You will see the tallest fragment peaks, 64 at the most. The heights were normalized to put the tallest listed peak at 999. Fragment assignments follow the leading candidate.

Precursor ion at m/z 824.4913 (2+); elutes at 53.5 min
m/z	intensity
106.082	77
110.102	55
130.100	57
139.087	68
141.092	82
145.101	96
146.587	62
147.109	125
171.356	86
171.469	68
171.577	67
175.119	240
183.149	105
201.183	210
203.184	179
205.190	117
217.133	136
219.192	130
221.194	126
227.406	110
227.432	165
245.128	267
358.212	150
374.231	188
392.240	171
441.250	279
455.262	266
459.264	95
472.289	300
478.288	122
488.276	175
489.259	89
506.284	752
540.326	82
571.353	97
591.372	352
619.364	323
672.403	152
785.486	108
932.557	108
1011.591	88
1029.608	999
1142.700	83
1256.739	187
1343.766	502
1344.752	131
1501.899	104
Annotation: y1 +R 175.119, y8 932.557, y9 +P 1029.608, y10 +L 1142.700, y12 +GG 1256.739, b1 +(+304.21)-S 392.240, b3 +GG 506.284, b4 +L 619.364, y9-H2O 1011.591, b3-H2O 488.276, a3 478.288, a4 591.372
Putative peptide: (+304.21)-SGGLPLVLSMLTR
Estimated probability: 90%
Modified residues: an iTRAQ 8-plex tag on the N-terminus; Theoretical neutral mass: 1646.9696 Da; Mass error: -1.0 ppm; Matched intensity: 42%; Cleavages seen: 5 of 12; Species: Capra hircus; Neutral mass: 1646.968 Da

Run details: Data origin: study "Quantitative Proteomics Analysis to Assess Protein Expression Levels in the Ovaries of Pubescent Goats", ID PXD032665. The sample originates from Capra hircus. Experimental condition: strain: Anhui white goat; material: ovary; itraq mix: prepubertal and pubertal ovaries. Enzyme used for proteolysis: trypsin. Spectrometer: Q Exactive HF.